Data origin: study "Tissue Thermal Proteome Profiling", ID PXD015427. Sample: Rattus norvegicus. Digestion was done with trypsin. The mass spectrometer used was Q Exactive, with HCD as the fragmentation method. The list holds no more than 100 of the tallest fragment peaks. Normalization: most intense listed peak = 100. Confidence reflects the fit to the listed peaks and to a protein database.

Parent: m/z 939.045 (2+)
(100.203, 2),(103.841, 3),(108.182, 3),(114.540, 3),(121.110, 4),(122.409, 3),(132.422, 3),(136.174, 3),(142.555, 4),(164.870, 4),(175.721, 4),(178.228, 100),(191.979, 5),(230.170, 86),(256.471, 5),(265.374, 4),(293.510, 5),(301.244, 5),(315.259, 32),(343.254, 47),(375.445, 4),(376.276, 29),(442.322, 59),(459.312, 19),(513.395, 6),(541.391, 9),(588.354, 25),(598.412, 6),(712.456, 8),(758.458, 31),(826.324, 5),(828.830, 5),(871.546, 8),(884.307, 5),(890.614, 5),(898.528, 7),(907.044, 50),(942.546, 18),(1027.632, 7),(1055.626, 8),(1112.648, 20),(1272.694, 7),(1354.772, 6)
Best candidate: [TMT6plex]-LVVGNTEIGIEM[Oxidation]K[TMT6plex] 99%
Mods: a TMT 6/10/11-plex tag on the N-terminus, oxidation on M12 and a TMT 6/10/11-plex tag on K13
Molecular formula: C77[13C]8H147N17[15N]2O25S
Calculated monoisotopic mass: 1876.0745 Da
Matched intensity: 72%
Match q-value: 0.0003
Protein match: Xanthine dehydrogenase/oxidase (Xdh, P22985)
Protein positions: 256-268
Taxon: Rattus norvegicus
Precursor neutral mass: 1876.075 Da
Fragment ions:
m/z 230.170: cleaved tag
m/z 442.322: b(2)
m/z 907.044: p-CH4SO²⁺
m/z 343.254: b(1)
m/z 315.259: a(1)
m/z 758.458: y(5)-CH4SO
m/z 376.276: y(1)
m/z 588.354: y(3)-CH4SO
m/z 1112.648: b(9)
m/z 459.312: y(2)-CH4SO
m/z 942.546: b(7)
m/z 541.391: b(3)
m/z 1055.626: b(8)
m/z 712.456: b(5)
m/z 871.546: y(6)-CH4SO
m/z 1272.694: y(10)-CH4SO
m/z 1027.632: a(8)
m/z 513.395: a(3)
m/z 1354.772: b(11)
m/z 598.412: b(4)